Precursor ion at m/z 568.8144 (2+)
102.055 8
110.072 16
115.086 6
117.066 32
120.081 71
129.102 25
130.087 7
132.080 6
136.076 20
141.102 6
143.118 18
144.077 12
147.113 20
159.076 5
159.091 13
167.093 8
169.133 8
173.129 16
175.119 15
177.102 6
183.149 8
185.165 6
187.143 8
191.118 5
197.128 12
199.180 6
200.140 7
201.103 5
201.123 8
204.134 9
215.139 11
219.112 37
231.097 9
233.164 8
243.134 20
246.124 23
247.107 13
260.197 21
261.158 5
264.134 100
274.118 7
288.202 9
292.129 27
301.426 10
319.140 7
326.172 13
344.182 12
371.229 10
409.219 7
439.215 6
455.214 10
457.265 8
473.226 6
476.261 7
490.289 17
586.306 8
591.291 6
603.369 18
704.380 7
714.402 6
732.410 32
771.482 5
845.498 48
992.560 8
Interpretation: (cam)-SFLELTELK, 0.80
Peak labels:
a2 264.134
immonium F 120.081
y7 845.498
y6 732.410
a1 117.066
b2 292.129
y1-H2O 129.102
y2 260.197
int LE 243.134
y1 147.113
y5 603.369
y4 490.289
int ELT-H2O 326.172
int ELT 344.182
int LT-H2O 197.128
int LT 215.139
y3-H2O 371.229
int TE 231.097
int LT-CO 187.143
immonium E 102.055
y8 992.560
int LELT 457.265
int FL-CO 233.164
y1-NH3 130.087
b2-H2O 274.118
y6-H2O 714.402
int ELTE 473.226
int FL 261.158

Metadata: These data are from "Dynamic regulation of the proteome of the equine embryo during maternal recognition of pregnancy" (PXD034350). The biological material was derived from Equus caballus. Recorded for this sample: material: embryo (conceptus). The protein sample was treated with trypsin for digestion. Acquisition: HCD on Q Exactive HF.